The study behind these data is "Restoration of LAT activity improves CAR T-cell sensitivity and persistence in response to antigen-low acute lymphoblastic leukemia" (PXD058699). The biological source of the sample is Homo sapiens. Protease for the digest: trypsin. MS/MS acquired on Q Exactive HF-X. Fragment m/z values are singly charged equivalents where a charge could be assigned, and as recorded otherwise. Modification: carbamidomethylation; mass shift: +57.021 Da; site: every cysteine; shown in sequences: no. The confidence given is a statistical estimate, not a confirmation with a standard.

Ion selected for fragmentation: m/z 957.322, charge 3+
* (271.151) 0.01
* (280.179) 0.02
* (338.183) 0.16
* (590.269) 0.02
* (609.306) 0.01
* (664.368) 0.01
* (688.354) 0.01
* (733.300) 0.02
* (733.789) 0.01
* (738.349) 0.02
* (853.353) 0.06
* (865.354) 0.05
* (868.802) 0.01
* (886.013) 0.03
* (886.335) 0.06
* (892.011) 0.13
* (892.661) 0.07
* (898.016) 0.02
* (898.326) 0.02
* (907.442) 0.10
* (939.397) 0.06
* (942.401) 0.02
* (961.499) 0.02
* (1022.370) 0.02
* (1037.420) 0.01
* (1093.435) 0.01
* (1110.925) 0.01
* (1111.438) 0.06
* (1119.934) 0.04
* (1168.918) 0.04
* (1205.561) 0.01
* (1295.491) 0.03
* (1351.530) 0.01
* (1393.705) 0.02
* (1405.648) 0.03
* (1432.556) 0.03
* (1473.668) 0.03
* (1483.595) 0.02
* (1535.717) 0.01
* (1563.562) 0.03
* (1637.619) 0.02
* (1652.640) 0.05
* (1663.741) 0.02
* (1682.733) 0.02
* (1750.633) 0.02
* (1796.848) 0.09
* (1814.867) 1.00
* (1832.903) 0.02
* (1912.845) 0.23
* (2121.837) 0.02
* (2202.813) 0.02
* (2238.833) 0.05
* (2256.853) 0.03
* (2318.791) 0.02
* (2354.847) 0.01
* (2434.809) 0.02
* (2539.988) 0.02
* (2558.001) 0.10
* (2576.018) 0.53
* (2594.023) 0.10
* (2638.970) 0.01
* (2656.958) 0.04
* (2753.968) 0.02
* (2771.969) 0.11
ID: RNS[Phospho]DRS[Phospho]EDGYHS[Phospho]DGDYGEHDYR, probability 65%; alternatively RNS[Phospho]DRSEDGY[Phospho]HS[Phospho]DGDYGEHDYR, probability 10%; alternatively RNSDRS[Phospho]EDGY[Phospho]HS[Phospho]DGDYGEHDYR, probability 10%
Fragment annotation, taking the likeliest candidate: y_2 338.183 | y_4 590.269 | y_7 939.397 | y_9 1111.438 | y_14 1750.633 | b_2 271.151 | y_9-H2O 1093.435 | y_11-H3PO4 1295.491 | y_12-H3PO4 1432.556 | y_14-H3PO4 1652.640 | b_8-H3PO4 1022.370 | b_20-H3PO4 2434.809